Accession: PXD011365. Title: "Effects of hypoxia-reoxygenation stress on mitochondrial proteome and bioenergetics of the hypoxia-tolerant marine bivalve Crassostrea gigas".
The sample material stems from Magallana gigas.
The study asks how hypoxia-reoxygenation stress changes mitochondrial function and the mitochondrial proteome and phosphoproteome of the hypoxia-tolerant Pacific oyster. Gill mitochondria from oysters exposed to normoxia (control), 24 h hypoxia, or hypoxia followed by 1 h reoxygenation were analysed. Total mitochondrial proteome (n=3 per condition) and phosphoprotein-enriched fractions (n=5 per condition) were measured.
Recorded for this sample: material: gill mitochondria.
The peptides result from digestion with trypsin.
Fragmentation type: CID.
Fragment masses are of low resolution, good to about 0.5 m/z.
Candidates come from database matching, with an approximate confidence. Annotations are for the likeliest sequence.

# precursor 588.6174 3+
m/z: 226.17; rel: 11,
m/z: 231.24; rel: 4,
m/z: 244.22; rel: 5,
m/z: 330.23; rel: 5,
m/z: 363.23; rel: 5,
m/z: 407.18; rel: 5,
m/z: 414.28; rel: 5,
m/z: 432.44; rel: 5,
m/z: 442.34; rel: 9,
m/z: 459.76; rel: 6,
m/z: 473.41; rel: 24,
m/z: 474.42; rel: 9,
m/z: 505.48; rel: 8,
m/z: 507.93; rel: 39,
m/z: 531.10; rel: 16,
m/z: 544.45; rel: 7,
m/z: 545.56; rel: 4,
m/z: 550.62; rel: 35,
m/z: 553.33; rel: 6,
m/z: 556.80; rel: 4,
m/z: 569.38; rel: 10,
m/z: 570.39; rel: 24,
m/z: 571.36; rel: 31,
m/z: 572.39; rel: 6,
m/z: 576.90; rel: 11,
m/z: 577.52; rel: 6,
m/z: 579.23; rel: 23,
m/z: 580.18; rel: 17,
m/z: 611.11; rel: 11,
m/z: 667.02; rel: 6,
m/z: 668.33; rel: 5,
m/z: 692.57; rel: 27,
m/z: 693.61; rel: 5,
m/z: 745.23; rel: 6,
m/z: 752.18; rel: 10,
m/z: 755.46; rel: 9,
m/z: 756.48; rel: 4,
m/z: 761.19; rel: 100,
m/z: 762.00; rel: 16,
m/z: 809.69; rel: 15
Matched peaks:
y4: 432.44
y5 +H: 569.38
y6 +V: 668.33
y7 +S: 755.46
y8^2 +Y: 459.76
y12^2: 611.11
y13^2 +Y: 692.57
y14^2 +H: 761.19
y14^3: 507.93
y15^3 +K: 550.62
b2 +DK: 244.22
b4 +HY: 544.45
b9^2: 505.48
b12^2 +SVH: 667.02
b15^2 +GVE: 809.69
y4-H2O: 414.28
b2-H2O: 226.17
b3-H2O: 363.23
y7 isotope: 756.48
Ranked matches: {"DKHYGSSAYSVHGVEK": 0.99}
Modifications: none
Error: +1.6 ppm
Intensity explained: 57%
Bonds covered: 10 of 15
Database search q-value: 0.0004